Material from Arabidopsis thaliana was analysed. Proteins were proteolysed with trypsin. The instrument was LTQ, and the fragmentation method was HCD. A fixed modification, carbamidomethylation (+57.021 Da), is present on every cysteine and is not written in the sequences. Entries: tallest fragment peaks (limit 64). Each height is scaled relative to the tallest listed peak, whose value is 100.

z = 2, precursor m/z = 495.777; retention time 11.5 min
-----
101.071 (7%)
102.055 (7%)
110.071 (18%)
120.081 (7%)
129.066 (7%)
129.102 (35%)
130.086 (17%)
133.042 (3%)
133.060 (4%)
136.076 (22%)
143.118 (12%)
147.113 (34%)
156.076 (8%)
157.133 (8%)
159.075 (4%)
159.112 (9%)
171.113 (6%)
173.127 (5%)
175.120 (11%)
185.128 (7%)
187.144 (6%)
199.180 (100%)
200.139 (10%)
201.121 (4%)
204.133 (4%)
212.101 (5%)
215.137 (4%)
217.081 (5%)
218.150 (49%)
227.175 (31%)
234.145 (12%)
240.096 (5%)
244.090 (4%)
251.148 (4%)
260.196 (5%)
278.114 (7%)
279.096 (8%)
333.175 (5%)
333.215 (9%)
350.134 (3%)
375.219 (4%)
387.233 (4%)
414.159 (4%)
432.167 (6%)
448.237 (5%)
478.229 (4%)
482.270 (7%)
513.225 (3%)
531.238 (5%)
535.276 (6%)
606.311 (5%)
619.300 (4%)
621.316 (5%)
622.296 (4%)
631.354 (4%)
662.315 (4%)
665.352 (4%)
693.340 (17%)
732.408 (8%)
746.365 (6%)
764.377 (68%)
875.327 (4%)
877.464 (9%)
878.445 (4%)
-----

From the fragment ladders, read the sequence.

The precursor's neutral mass is 989.539 Da, given m/z 495.777 and charge 2+.

Starting from water plus a proton (19.018), the y series reads from the C-terminus:
y1 147.113: +128.095 = K
y2 234.145: +87.032 = S
y3 333.215: +99.070 = V
y4 448.237: +115.022 = D
y5 535.276: +87.039 = S
y6 606.311: +71.035 = A
y7 693.340: +87.029 = S
y8 764.377: +71.037 = A
y9 877.464: +113.087 = L/I
MH+ exceeds the last y ion by 113.08, corresponding to L/I

The sequence assigned to this spectrum is IIASASDVSK, and its computed mass is 989.539 Da. The ladders do not distinguish L from I.

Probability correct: 0.99
Ions assigned: 129.102 = y1-18 | 130.086 = y1-17 | 147.113 = y1 | 157.133 = internal IA-28 | 159.075 = internal AS | 185.128 = internal IA | 199.180 = a2 | 227.175 = b2 | 234.145 = y2 | 333.215 = y3 | 448.237 = y4 | 535.276 = y5 | 606.311 = y6 | 693.340 = y7 | 746.365 = y8-18 | 764.377 = y8 | 877.464 = y9